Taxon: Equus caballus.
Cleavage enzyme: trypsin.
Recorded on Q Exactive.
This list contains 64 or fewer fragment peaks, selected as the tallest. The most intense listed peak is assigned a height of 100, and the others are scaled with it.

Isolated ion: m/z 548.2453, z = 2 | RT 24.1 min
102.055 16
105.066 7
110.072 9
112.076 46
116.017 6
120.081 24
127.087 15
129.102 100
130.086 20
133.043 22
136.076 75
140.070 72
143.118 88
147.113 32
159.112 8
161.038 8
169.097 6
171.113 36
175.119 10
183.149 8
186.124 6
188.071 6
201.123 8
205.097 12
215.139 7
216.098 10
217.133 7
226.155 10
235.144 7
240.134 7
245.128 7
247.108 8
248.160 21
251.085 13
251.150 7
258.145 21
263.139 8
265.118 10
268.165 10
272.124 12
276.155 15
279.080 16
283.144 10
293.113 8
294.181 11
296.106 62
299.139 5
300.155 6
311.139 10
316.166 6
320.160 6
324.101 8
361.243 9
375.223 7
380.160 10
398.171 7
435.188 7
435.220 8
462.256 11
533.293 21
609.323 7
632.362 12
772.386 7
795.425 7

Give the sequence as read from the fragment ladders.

Taking the precursor at m/z 548.2453 with its charge of 2+, we get a neutral mass of 1094.476 Da.

Stepping through the y ions from the C-terminus, beginning from water plus a proton (19.018):
y1 147.113: +128.095 = K
y2 276.155: +129.042 = E
y3 375.223: +99.068 = V
y4 462.256: +87.033 = S
y5 609.323: +147.067 = F
y6 772.386: +163.063 = Y
Last y ion to MH+: 323.10 = possibly C(+57.02) + Y (order not shown)

These steps get as far as [323.10 Da]YFSVEK, leaving the gaps open.

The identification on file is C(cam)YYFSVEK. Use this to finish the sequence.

C(cam)Y weighs 323.094, for the gap of 323.10.
Calculated mass 1094.474 Da; observed 1094.476 Da.

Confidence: 99%
Peak annotations: 147.113 y1 +K | 276.155 y2 +E | 375.223 y3 +V | 462.256 y4 +S | 609.323 y5 +F | 772.386 y6 +Y | 324.101 b2 +C(cam)Y | 129.102 y1-H2O | 130.086 y1-NH3 | 258.145 y2-H2O | 133.043 a1 | 296.106 a2 | 380.160 internal YFS-H2O | 398.171 internal YFS | 102.055 immonium E | 120.081 immonium F | 136.076 immonium Y